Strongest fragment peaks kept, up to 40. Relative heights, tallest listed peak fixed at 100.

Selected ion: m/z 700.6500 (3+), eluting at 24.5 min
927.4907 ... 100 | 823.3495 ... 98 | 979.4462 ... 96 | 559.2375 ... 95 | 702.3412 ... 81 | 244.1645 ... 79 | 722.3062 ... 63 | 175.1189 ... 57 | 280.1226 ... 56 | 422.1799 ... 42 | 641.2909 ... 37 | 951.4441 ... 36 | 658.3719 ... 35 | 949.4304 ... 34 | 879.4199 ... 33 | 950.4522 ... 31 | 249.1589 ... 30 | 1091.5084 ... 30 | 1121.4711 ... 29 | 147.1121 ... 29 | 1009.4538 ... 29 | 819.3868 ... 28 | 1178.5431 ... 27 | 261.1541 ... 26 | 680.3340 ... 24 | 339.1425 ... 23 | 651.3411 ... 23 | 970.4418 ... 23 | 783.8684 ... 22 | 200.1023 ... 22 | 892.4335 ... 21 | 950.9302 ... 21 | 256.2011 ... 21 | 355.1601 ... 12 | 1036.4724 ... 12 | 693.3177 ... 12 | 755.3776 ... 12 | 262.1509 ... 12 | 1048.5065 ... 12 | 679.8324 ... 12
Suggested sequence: (+43.01)-VGSQYRLEDSVTYHC(+57.02)SR (high)
Mods: carbamylation on the N-terminus and carbamidomethylation on C15 | Monoisotopic mass: 2098.9491 Da | Bonds covered: 10 of 16 | Protein match: Complement factor B (CFB, P00751) | Neutral mass: 2098.928 Da
Fragment annotation:
  175.1189 y1
  200.1023 b2
  262.1509 y2
  280.1226 y4 2+
  422.1799 y3
  559.2375 y4
  722.3062 y5
  823.3495 y6
  950.9302 y15 2+
  970.4418 y16-H2O 2+
  979.4462 y16 2+
  1009.4538 y8
  1091.5084 b9
  1178.5431 b10

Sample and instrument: The biological material was derived from Homo sapiens. Conditions of this sample: material: lung tissue; clinical group: adjacent non-tumor lung; method: label-free LC-MS/MS, Q Exactive, basic reversed-phase fractionation; fraction: bRPLC fraction 03. Peptides were generated by digestion with trypsin. Fragmentation technique: HCD.